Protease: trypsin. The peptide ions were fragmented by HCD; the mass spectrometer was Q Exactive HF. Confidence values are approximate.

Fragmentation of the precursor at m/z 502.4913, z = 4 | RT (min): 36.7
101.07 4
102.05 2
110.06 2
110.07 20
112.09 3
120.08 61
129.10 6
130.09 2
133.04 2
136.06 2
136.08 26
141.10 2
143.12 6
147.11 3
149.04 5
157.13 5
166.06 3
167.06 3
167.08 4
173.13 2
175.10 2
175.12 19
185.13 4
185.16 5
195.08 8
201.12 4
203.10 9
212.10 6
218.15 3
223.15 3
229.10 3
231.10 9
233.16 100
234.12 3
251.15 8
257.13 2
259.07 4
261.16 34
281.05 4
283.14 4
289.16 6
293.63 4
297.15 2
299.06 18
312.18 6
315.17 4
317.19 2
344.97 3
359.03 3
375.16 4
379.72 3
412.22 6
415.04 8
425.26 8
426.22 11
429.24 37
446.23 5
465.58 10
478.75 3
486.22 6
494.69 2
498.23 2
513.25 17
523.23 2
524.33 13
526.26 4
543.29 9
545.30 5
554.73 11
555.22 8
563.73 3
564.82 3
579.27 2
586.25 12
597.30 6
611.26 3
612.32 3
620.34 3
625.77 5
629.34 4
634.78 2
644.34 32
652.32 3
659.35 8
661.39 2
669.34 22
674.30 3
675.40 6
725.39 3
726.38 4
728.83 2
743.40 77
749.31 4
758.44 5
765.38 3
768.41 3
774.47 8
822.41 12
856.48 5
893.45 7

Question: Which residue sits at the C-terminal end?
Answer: It is arginine (R).

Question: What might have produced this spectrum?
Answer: QM(ox)NDEIHQNLVGVSNHR
Match confidence: 99%

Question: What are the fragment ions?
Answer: 669.34 = y6, 110.07 = imm H, 175.12 = y1, 513.25 = y4, 426.22 = y3, 554.73 = b9-H2O++, 555.22 = b9-NH3++, 212.10 = b2-CH4SO, 312.18 = y2, 259.07 = b2-NH3, 101.07 = a1, 563.73 = b9++, 612.32 = y5, 768.41 = y7, 611.26 = b10-H2O++, 112.09 = imm R-NH3, 257.13 = y4++, 102.05 = imm E, 498.23 = prec-NH3++++

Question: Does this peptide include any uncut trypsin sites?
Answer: None were missed.

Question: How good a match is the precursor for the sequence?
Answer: Using the theoretical m/z of 502.4920, one obtains an error of -1.4 ppm.

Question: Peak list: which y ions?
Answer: y1, y2, y3, y4, y5, y6 and y7.

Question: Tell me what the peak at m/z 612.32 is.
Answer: Ion: y5. m/z: 612.32. Corresponds to the last 5 residues (VSNHR), charge 1+.